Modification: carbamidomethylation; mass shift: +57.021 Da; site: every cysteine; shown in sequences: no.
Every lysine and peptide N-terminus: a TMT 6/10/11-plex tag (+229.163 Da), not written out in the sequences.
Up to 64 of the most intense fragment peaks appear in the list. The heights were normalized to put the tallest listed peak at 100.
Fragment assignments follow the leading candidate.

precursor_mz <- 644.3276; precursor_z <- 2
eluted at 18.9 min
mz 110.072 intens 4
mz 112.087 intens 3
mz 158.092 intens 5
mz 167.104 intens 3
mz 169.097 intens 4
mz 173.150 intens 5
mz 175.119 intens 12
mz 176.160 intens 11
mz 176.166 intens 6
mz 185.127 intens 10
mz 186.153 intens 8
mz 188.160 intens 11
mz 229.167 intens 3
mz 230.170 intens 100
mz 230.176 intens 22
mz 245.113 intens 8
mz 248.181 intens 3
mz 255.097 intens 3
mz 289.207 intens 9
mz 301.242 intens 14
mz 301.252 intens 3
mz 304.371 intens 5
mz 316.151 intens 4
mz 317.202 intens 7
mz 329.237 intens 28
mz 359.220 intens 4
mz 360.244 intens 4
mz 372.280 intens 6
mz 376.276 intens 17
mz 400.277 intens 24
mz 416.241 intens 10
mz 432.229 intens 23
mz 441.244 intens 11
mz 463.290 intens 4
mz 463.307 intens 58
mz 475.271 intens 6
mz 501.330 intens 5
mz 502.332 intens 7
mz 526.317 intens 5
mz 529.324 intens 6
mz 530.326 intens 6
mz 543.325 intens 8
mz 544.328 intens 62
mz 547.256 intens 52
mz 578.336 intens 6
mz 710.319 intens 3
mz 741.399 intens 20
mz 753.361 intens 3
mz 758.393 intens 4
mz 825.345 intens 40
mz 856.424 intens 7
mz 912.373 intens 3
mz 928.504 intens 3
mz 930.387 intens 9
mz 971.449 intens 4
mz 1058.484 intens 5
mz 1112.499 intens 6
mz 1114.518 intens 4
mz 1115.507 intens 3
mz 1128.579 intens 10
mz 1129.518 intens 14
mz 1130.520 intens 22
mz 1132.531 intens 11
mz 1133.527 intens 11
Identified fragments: cleaved tag 230.170; y2 463.307; b3 547.256; b5 825.345; b2 432.229; y4 741.399; y1 376.276; a1 289.207; y5 856.424; b1 317.202; y3 578.336; y6 971.449; b6 912.373; b4 710.319
First choice: SDDYDSK
Match confidence: firm
Runners-up: -
PTMs: only the fixed ones; Molecular formula: C49[13C]8H88N10[15N]2O21; Precursor mass error: +0.8 ppm; Bonds covered: 6 of 6; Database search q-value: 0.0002; From protein: Cell cycle and apoptosis regulator protein 2 (CCAR2, Q8N163); Position in protein: 195-201; Measured neutral mass: 1286.641 Da; Order not fixed by the main ion series: none

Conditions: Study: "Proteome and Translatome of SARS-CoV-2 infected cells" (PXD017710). The sample derives from Homo sapiens. The sample: run type: fraction series; material: cells; fraction: 1. Protein digestion was performed with trypsin. Acquired on Q Exactive HF with HCD.